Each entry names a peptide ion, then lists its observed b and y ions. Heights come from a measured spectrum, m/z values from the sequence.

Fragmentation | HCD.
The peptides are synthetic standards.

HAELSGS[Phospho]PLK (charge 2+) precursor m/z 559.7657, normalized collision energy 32
147.113   52.00 <y1>
209.103   100.00 <b2>
260.197   7.00 <y2>
298.145   9.00 <b6(2+)>
338.146   23.00 <b3>
357.250   37.01 <y3>
451.230   16.00 <b4>
538.262   14.00 <b5>
595.283   5.00 <b6>
668.302   7.00 <y6>
781.386   8.00 <y7>
910.428   17.00 <y8>
972.419   5.00 <b9>
981.465   22.00 <y9>

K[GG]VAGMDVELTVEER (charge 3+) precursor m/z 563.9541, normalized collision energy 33
175.119   29.00 <y1>
304.162   25.00 <y2>
342.214   12.00 <b2>
413.251   10.00 <b3>
433.204   36.01 <y3>
470.272   6.00 <b4>
532.273   46.00 <y4>
601.313   12.00 <b5>
633.320   100.00 <y5>
716.340   50.98 <b6>
746.404   60.01 <y6>
815.408   26.00 <b7>
875.447   21.00 <y7>
944.451   27.00 <b8>
1057.535   4.00 <b9>

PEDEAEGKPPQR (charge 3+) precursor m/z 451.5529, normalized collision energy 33
175.119   9.00 <y1>
200.619   1.00 <y3(2+)>
227.103   11.00 <b2>
249.145   32.01 <y4(2+)>
303.178   2.00 <y2>
313.193   2.00 <y5(2+)>
341.703   2.00 <y6(2+)>
342.130   13.00 <b3>
400.230   26.00 <y3>
406.225   2.00 <y7(2+)>
441.743   4.00 <y8(2+)>
471.172   9.00 <b4>
497.283   100.00 <y4>
506.265   2.00 <y9(2+)>
542.209   7.00 <b5>
563.778   9.00 <y10(2+)>
625.378   2.00 <y5>
628.299   8.00 <y11(2+)>
671.252   4.00 <b6>
682.399   12.00 <y6>
728.273   2.00 <b7>
811.442   6.00 <y7>
856.368   2.00 <b8>
882.479   4.00 <y8>

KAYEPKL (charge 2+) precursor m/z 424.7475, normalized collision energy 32
132.102   16.07 <y1>
200.139   7.14 <b2>
260.197   25.00 <y2>
357.250   100.00 <y3>
363.203   8.93 <b3>
486.292   5.36 <y4>
492.245   28.57 <b4>
589.298   12.50 <b5>
649.356   10.71 <y5>
717.393   5.36 <b6>
720.393   23.21 <y6>

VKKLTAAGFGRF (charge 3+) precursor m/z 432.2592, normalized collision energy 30
166.086   3.00 <y1>
228.171   5.00 <b2>
263.642   11.00 <y4(2+)>
285.702   2.00 <b5(2+)>
292.153   2.00 <y5(2+)>
321.221   4.00 <b6(2+)>
327.672   3.00 <y6(2+)>
356.266   2.00 <b3>
356.739   3.00 <b7(2+)>
379.209   45.00 <y3>
469.350   2.00 <b4>
526.277   29.00 <y4>
534.303   15.00 <y10(2+)>
583.299   100.00 <y5>
598.351   23.00 <y11(2+)>
641.434   7.00 <b6>
654.336   43.99 <y6>
712.472   2.00 <b7>
725.373   12.00 <y7>
769.493   3.00 <b8>
826.421   11.00 <y8>
939.505   10.00 <y9>

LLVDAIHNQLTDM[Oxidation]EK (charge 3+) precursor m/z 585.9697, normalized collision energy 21
227.175   26.00 <b2>
326.244   2.00 <b3>
538.218   2.00 <y4>
566.259   2.00 <y9(2+)>
622.801   2.00 <y10(2+)>
639.265   2.00 <y5>
658.319   4.00 <y11(2+)>
715.833   21.00 <y12(2+)>
765.367   100.00 <y13(2+)>
821.909   11.00 <y14(2+)>

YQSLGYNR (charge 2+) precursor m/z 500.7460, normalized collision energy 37
175.119   18.99 <y1>
289.162   7.00 <y2>
292.129   22.00 <b2>
379.161   5.00 <b3>
452.225   7.00 <y3>
509.247   41.99 <y4>
622.331   20.00 <y5>
709.363   100.00 <y6>
837.421   8.00 <y7>

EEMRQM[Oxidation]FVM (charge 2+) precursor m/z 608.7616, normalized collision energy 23
150.058   43.99 <y1>
249.127   37.01 <y2>
259.092   10.00 <b2>
396.195   5.00 <y3>
411.168   17.00 <b6(2+)>
484.702   100.00 <b7(2+)>
534.236   91.02 <b8(2+)>
543.231   2.00 <y4>
546.234   6.00 <b4>
671.289   2.00 <y5>
674.293   5.00 <b5>
821.328   26.00 <b6>
827.390   6.00 <y6>
958.431   13.00 <y7>
968.396   71.00 <b7>
1067.465   39.99 <b8>

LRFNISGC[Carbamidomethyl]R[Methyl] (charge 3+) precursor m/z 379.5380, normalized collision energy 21
189.135   3.00 <y1>
203.597   2.00 <y3(2+)>
247.113   13.00 <y4(2+)>
266.156   6.00 <b4(2+)>
270.192   3.00 <b2>
303.655   2.00 <y5(2+)>
322.698   3.00 <b5(2+)>
349.165   7.00 <y2>
366.214   10.00 <b6(2+)>
406.187   70.02 <y3>
417.261   2.00 <b3>
493.219   100.00 <y4>
512.261   3.00 <y8(2+)>
531.304   91.99 <b4>
606.303   3.00 <y5>
644.388   27.00 <b5>

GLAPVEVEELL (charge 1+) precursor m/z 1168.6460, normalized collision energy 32
132.102   7.41 <y1>
171.113   33.33 <b2>
242.150   55.57 <b3>
245.186   18.52 <y2>
339.203   48.14 <b4>
374.229   3.70 <y3>
438.271   44.43 <b5>
503.271   3.70 <y4>
567.314   100.00 <b6>
602.340   3.70 <y5>
666.382   59.28 <b7>
795.425   33.33 <b8>
924.467   37.04 <b9>
927.503   18.52 <y8>
1037.551   7.41 <b10>

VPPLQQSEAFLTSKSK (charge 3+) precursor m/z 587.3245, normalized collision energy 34
147.113   8.83 <y1>
197.128   33.81 <b2>
234.145   19.12 <y2>
275.663   4.41 <y5(2+)>
294.181   2.94 <b3>
332.205   11.77 <y6(2+)>
362.240   13.23 <y3>
405.740   8.83 <y7(2+)>
407.265   4.41 <b4>
441.258   4.41 <y8(2+)>
449.272   35.30 <y4>
535.324   10.30 <b5>
550.320   100.00 <y5>
613.325   1.47 <y11(2+)>
663.404   66.16 <y6>
677.354   7.35 <y12(2+)>
733.896   5.88 <y13(2+)>
750.414   4.41 <b7>
782.422   54.39 <y14(2+)>
810.472   29.42 <y7>
830.949   19.12 <y15(2+)>
879.457   10.30 <b8>
881.509   23.54 <y8>
950.494   14.71 <b9>
1010.552   7.35 <y9>
1097.584   20.59 <y10>
1225.642   8.83 <y11>
1353.701   4.41 <y12>
1466.785   1.47 <y13>